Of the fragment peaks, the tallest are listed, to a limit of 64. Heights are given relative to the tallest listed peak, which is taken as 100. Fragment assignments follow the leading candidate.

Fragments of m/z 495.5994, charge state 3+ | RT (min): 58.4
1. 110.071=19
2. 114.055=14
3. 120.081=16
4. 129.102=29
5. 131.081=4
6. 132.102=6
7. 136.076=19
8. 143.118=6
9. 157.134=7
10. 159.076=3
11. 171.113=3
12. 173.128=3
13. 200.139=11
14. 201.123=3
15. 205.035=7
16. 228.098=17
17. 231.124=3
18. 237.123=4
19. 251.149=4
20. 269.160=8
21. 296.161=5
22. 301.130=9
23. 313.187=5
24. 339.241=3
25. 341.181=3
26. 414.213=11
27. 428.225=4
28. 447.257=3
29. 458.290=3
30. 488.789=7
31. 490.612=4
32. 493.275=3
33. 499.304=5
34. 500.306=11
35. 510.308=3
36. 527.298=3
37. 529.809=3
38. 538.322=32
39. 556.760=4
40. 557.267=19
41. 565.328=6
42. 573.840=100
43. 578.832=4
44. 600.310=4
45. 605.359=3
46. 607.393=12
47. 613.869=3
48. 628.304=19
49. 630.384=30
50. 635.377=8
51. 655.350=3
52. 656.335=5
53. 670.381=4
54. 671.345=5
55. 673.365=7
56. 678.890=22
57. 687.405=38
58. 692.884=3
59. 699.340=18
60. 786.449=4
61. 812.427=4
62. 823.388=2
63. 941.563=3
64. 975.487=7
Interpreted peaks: 132.102 y1, 510.308 y4, 673.365 y5, 786.449 y6, 428.225 b4, 557.267 b5, 628.304 b6, 699.340 b7, 812.427 b8, 975.487 b9, 493.275 y4-NH3, 656.335 y5-NH3, 600.310 a6, 671.345 a7, 414.213 internal IYH, 527.298 internal IYHL, 110.071 imm. H, 136.076 imm. Y
Ranked matches:
#1 AREAEAAIYHLQL | 99%
Modifications: none
Share of listed intensity explained: 25%
Source protein: Pyruvate kinase PKM (PKM, P14618)
Residues: 382-394
Neutral mass: 1483.776 Da
Order not fixed by the main ion series: A1-A4, H10-Q12

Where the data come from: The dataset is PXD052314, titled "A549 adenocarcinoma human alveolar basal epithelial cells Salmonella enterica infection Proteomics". Organisms in this study: Escherichia coli and Homo sapiens. Take into account that no protease digestion was applied to these peptides. Fragment spectra were generated by HCD and measured on Orbitrap Exploris 480.